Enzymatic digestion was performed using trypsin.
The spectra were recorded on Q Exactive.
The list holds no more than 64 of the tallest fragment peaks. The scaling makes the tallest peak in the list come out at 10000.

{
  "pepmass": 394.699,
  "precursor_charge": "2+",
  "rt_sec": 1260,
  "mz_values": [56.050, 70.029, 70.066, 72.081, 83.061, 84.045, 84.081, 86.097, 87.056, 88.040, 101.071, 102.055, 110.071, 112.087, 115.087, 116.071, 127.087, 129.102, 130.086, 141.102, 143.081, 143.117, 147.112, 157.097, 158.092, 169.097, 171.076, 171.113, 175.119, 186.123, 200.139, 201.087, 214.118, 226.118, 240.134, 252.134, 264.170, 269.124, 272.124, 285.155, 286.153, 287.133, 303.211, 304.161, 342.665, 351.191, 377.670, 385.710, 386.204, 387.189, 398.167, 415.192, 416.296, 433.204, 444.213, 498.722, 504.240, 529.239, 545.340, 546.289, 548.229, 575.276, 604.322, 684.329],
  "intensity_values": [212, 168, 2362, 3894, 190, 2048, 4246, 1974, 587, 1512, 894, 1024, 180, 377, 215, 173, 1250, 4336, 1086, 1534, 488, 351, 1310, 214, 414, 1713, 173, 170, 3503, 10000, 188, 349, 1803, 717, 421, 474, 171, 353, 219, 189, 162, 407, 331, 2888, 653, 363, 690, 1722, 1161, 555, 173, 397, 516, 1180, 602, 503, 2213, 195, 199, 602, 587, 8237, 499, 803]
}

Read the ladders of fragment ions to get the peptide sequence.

The precursor is at m/z 394.699, its charge is 2+, and its neutral mass is 787.383 Da.

Take water plus a proton (19.018) as the start and read the y series from the C-terminus:
y1 175.119: +156.101 = R
y2 304.161: +129.042 = E
y3 433.204: +129.043 = E
y4 504.240: +71.036 = A
y5 575.276: +71.036 = A
MH+ - last y ion: 213.11 = a gap, perhaps G + R, or N + V

b ions: N-terminus first, starting mass one proton (1.007):
b2 214.118: +213.111 = a gap, perhaps G + R, or N + V
b3 285.155: +71.037 = A

Result: [gap 213.111]AAEER, incomplete where a mass is shown.

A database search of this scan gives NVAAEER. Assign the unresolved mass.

The gap of 213.111 is NV, calculated 213.111.
Calculated mass 787.382 Da; observed 787.383 Da.

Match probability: 99%
Peak labels: 175.119 is y1+, 304.161 is y2+, 433.204 is y3+, 504.240 is y4+, 575.276 is y5+, 214.118 is b2+, 285.155 is b3+, 158.092 is y1-NH3+, 286.153 is y2-H2O+, 287.133 is y2-NH3+, 415.192 is y3-H2O+, 87.056 is a1+, 186.123 is a2+, 115.087 is internal AA-CO, 143.081 is internal AA, 143.117 is internal VA-CO, 171.113 is internal VA, 201.087 is internal AE, 272.124 is internal AAE, 72.081 is imm(V), 84.045 is imm(E-H2O), 102.055 is imm(E), 112.087 is imm(R-NH3)